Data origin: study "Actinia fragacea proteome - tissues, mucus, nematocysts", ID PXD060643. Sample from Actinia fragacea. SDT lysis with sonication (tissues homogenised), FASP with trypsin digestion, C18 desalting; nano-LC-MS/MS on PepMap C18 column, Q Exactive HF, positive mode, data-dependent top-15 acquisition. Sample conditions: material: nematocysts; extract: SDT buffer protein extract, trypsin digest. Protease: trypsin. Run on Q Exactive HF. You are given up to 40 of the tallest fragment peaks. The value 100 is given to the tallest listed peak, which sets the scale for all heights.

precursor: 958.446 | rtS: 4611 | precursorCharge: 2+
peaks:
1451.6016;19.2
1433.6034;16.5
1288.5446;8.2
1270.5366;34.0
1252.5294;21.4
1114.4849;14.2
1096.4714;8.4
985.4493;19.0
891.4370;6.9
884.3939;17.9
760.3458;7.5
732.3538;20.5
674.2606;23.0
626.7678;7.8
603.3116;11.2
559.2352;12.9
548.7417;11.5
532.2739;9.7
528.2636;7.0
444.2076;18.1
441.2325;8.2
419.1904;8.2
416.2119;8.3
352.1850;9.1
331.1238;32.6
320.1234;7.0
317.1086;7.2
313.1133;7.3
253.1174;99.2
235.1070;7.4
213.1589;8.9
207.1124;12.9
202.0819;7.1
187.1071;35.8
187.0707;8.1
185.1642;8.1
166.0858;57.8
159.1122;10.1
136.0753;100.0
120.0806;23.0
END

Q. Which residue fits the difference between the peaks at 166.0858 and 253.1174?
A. The interval measures 87.0316 and matches serine (S), residue mass 87.0320.

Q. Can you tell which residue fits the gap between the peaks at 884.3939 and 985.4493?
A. The difference is 101.0554, which corresponds to threonine (T), residue mass 101.0477.

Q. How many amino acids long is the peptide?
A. 18 residues in total.

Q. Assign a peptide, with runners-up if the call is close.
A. SGGEIDDPLTESSYIVSF (confidence 0.99)

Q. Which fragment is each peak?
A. y1+ = 166.0858, y2+ = 253.1174, y3+ = 352.1850, b3+ = 202.0819, b4+ = 331.1238, b5+ = 444.2076, b6+ = 559.2352, b7+ = 674.2606, b9+ = 884.3939, b10+ = 985.4493, b11+ = 1114.4849, b13+ = 1288.5446, b14+ = 1451.6016, y2-H2O+ = 235.1070, b4-H2O+ = 313.1133, b11-H2O+ = 1096.4714, b13-H2O+ = 1270.5366, b14-H2O+ = 1433.6034, a5+ = 416.2119, internal-VS-CO = 159.1122, internal-IV-CO = 185.1642, internal-GE = 187.0707, internal-VS = 187.1071, internal-IV = 213.1589, internal-PLTE = 441.2325, internal-PLTES = 528.2636, Imm-F = 120.0806, Imm-Y = 136.0753